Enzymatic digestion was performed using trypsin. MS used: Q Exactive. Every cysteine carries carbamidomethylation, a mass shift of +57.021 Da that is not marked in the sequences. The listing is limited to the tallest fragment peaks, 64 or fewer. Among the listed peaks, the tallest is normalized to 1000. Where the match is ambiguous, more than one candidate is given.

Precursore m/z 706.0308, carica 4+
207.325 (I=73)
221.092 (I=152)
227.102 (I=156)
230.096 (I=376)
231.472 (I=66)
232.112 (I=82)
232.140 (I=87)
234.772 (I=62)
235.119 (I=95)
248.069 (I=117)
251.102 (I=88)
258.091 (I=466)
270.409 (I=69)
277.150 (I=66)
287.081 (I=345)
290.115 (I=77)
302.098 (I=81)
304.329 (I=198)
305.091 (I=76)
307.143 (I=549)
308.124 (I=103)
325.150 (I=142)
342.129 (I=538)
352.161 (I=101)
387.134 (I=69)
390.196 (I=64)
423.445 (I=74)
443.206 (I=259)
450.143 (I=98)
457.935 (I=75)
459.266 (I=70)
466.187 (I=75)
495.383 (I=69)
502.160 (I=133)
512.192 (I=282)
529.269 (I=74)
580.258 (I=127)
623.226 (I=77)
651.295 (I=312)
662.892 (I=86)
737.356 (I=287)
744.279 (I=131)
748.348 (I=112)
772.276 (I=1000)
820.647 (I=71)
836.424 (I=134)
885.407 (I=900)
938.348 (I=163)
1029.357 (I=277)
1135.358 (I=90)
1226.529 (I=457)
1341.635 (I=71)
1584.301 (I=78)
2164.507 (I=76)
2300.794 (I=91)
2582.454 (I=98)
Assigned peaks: [(307.143, "y2 +CK"), (580.258, "y4 +CI"), (651.295, "y5 +A"), (885.407, "y7 +PH"), (443.206, "y7²⁺"), (1226.529, "y10 +PED"), (352.161, "b3 +VDH"), (512.192, "b4 +C"), (772.276, "b6 +ME"), (1029.357, "b8 +PC"), (290.115, "y2-NH3"), (744.279, "a6"), (221.092, "int(YG)"), (227.102, "int(EP)"), (230.096, "int(PC-CO)"), (235.119, "int(PH)"), (248.069, "int(SC)"), (258.091, "int(PC)"), (287.081, "int(GSC-H2O)"), (305.091, "int(GSC)"), (308.124, "int(YGS)"), (342.129, "int(PED)"), (387.134, "int(EPC)"), (466.187, "int(PHAC)"), (502.160, "int(CPED)")]
Sequence: VDHCMEPCVYGSCPEDPHACICK (prob. 90%)
Modifications: only the fixed ones | Chemical formula: C114H173N33O39S6 | Calculated mass: 2820.0893 Da | Precursor error: +1.7 ppm | Explained intensity: 71% | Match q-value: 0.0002 | Neutral mass: 2820.094 Da | Stretches of unproven order: V1-H3, M5-E6, P7-C8, V9-C13, P14-D16, P17-H18, C20-I21, C22-K23